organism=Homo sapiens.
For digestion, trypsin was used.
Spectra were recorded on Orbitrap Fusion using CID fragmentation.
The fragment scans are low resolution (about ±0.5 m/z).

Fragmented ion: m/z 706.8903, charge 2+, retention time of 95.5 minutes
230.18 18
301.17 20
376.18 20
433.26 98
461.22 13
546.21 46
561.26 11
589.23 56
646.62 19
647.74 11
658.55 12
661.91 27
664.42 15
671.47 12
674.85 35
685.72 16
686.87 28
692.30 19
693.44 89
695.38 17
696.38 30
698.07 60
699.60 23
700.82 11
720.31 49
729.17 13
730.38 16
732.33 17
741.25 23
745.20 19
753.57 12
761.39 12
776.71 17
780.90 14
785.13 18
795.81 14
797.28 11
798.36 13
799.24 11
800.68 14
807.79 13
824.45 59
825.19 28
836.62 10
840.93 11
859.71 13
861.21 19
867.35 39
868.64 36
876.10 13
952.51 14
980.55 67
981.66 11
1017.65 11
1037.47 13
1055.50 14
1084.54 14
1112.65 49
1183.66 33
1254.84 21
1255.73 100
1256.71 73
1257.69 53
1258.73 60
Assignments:
b1: 301.17
y1: 376.18
y2: 433.26
b2: 461.22
y3: 546.21
a3: 561.26
b3: 589.23
a4: 692.30
y4: 693.44
precursor-H2O 2+: 698.07
b4: 720.31
y5: 824.45
b5: 867.35
y6: 952.51
b6: 980.55
b6 13C: 981.66
b7: 1037.47
y7: 1112.65
Match: [+229.1629]-AC[+57.0215]QMFLGK[+229.1629]
Confidence: 99%
Elemental formula: C57[13C]8H107N13[15N]2O15S2
Monoisotopic mass: 1411.7722 Da
Mass error: -4.3 ppm
Share of listed intensity explained: 42%
Bond coverage: 7 of 7
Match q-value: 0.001
Peptide ends: one end was not made by the enzyme
Residues the ladder does not order: none